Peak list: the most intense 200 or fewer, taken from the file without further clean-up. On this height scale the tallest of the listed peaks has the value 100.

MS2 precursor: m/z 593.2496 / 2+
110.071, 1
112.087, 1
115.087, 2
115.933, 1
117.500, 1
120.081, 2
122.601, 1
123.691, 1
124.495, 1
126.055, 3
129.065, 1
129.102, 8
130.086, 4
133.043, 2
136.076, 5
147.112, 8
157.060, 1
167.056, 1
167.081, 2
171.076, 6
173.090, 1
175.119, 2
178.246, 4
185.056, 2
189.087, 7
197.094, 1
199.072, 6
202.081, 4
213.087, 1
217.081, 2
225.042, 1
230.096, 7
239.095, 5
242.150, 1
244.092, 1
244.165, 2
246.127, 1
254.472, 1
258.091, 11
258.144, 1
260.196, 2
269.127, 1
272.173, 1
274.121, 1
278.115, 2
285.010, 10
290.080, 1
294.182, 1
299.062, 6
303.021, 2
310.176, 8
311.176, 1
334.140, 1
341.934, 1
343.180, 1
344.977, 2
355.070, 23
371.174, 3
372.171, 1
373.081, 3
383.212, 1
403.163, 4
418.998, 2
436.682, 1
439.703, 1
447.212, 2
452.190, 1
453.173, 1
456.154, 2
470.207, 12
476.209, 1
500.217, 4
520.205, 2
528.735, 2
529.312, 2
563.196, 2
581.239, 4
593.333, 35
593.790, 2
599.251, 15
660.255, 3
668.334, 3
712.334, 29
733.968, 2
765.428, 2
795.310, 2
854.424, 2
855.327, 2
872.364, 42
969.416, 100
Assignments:
- 147.11: y1 +K
- 310.18: y2 +Y
- 470.21: y3 +C(+57.02)
- 599.25: y4 +E
- 712.33: y5 +L
- 872.36: y6 +C(+57.02)
- 436.68: y6^2+
- 969.42: y7 +P
- 528.74: y8^2+ +S
- 217.08: b2 +ES
- 129.10: y1-H2O
- 130.09: y1-NH3
- 581.24: y4-H2O
- 855.33: y6-NH3
- 476.21: y7-H2O^2+
- 199.07: b2-H2O
- 456.15: b4-H2O
- 189.09: a2
- 230.10: PC(+57.02)-CO internal
- 246.13: C(+57.02)L-CO internal
- 258.09: PC(+57.02) internal
- 274.12: C(+57.02)L internal
- 290.08: EC(+57.02) internal
- 371.17: PC(+57.02)L internal
- 403.16: C(+57.02)LE internal
- 500.22: PC(+57.02)LE internal
- 563.20: C(+57.02)LEC(+57.02) internal
- 133.04: C(cam) immonium
- 136.08: Y immonium
Candidate peptides:
- ESPC(+57.02)LEC(+57.02)YK	very high, 99%
Modifications: carbamidomethylation on C4 and carbamidomethylation on C7
Monoisotopic mass: 1184.4842 Da
Error: +0.4 ppm
Intensity explained: 63%
Backbone bonds with an ion: 8 of 8
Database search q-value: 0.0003
From protein: Uncharacterized protein (g.14322, A0A1B6EY59)
Position in protein: 42-50
Stretches of unproven order: none

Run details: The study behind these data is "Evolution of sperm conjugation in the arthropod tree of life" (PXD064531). Sample conditions: organism: Cuerna striata; material: spermatostyles (pooled from several males); extract: SDS-PAGE gel slice, in-gel tryptic digest; fraction: gel slice 3. Digestion: trypsin. Source instrument: Orbitrap Fusion Lumos.